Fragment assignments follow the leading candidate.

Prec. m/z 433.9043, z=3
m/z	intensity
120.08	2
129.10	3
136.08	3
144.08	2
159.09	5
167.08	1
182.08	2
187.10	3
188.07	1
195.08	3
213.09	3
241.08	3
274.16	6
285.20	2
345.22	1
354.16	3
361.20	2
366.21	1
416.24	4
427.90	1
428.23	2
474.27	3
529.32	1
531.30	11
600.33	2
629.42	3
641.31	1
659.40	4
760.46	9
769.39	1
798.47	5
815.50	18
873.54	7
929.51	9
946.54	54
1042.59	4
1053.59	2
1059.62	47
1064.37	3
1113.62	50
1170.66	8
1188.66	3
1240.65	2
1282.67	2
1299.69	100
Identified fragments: y(2) at 361.20 | y(4) at 531.30 | y(5) at 659.40 | y(6) at 815.50 | y(7) at 946.54 | y(8) at 1059.62 | y(9) at 1188.66 | b(2) at 241.08 | b(3) at 354.16 | b(5) at 641.31 | b(6) at 769.39 | y(6)-17 at 798.47 | y(7)-17 at 929.51 | y(8)-17 at 1042.59 | y(9)-18 at 1170.66 | a(2) at 213.09 | parent-18^3 at 427.90 | parent at 1299.69 | internal RK at 285.20 | internal MRK at 416.24 | internal LMRK at 529.32 | imm W at 159.09
Call: (pyro)-QELMRKGIRW 0.99
Modifications: cyclisation to pyroglutamate on the N-terminus | Theoretical neutral mass: 1298.6918 Da | Explained intensity: 72% | Bond coverage: 7 of 9 | From protein: Serine/threonine-protein kinase TBK1 (TBK1, Q9UHD2) | Residues: 436-445 | Neutral mass: 1298.691 Da | Stretches of unproven order: G7-I8, R9-W10

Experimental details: Derived from Homo sapiens. Recorded for this sample: strain: C8166; material: T cell line cells; treatment: HIV-1 IIIB infection; extract: HLA class I-bound peptides (W6/32 immunoprecipitation). The peptides under study were measured in the absence of a protease digestion step. Data were collected on Orbitrap Fusion Lumos.